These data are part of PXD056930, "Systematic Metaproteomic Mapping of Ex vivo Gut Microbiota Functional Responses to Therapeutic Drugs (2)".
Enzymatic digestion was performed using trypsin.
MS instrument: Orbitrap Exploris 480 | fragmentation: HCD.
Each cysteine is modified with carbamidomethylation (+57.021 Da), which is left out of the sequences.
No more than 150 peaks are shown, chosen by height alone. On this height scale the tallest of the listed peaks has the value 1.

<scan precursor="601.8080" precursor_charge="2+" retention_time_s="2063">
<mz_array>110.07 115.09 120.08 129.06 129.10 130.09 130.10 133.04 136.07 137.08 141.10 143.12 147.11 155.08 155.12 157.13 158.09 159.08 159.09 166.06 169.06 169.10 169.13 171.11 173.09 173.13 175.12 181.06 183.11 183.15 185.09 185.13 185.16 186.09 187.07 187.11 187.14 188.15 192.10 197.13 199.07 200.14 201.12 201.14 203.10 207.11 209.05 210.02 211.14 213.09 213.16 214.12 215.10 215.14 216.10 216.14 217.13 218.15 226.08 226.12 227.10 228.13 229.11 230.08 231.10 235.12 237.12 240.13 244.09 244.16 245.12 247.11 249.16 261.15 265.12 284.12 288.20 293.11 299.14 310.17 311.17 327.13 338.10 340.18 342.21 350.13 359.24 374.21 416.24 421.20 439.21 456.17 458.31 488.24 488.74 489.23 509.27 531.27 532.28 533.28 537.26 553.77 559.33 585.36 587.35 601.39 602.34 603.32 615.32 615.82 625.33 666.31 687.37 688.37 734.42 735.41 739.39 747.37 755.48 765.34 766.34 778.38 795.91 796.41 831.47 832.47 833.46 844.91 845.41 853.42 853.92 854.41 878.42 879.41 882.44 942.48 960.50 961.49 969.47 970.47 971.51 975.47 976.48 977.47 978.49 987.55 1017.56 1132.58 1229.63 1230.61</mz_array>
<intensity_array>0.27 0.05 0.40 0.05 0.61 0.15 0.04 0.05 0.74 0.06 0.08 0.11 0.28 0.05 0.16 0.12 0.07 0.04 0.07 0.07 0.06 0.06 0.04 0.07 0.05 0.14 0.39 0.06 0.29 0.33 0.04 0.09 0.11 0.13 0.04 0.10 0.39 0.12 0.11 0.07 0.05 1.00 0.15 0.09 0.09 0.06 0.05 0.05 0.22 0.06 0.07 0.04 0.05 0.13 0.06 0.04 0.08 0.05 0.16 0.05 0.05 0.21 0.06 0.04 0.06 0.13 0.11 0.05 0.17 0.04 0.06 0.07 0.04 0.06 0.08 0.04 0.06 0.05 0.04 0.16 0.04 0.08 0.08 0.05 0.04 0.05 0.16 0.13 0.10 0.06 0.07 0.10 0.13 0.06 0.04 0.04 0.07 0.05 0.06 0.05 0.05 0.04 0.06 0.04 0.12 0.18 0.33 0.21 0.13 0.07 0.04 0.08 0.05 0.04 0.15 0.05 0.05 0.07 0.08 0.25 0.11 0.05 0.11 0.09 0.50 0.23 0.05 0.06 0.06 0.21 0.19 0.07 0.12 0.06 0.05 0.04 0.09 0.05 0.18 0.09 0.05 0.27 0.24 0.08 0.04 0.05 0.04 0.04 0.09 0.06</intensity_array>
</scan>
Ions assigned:
147.11 y1+
310.17 y2+
439.21 y3+
765.34 y5+
878.42 y6+
975.47 y7+
488.24 y7++
228.13 b2+
129.10 y1-H2O+
130.09 y1-NH3+
421.20 y3-H2O+
200.14 a2+
456.17 int. YYE
537.26 int. PIYY
666.31 int. PIYYE
136.07 immonium Y
130.10 y1-H2O+ isotope
137.08 immonium Y isotope
201.14 a2+ isotope
488.74 y7++ isotope
766.34 y5+ isotope
976.48 y7+ isotope
977.47 y7+ 2nd isotope
Best hit: NLPIYYEYK
Confidence: fairly confident
Alternative assignments: none
Modified residues: none
Elemental formula: C59H83N11O16
Monoisotopic mass: 1201.6019 Da
Bonds covered: 6 of 8
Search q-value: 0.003
Observed mass: 1201.601 Da
Termini: one end was not made by the enzyme